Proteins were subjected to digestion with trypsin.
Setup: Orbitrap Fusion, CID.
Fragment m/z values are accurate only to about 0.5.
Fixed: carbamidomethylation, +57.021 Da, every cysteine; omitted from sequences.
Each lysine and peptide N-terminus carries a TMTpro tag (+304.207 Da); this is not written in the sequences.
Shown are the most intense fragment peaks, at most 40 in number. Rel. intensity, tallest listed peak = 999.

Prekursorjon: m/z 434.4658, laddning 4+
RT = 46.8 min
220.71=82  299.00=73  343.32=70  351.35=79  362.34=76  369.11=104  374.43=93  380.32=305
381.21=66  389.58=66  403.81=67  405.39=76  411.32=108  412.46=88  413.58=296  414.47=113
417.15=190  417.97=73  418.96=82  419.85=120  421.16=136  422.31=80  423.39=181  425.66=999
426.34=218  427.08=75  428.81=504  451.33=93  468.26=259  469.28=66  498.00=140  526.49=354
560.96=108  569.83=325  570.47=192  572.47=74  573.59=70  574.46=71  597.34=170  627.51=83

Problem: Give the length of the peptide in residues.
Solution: A total of 14 residues.

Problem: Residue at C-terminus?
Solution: The residue is arginine (R).

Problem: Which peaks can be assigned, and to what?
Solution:
mz,ion
369.11,y3
425.66,y8++
498.00,y10++
526.49,y11++
569.83,y12++
380.32,y12+++
423.39,y13+++
468.26,b1
597.34,b2
627.51,b10++
469.28,b1 isotope

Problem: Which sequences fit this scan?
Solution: YESGSGHSSGLGHR
Estimated confidence: good

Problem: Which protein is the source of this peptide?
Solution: Hornerin (HRNR, Q86YZ3), residues 1040 to 1053.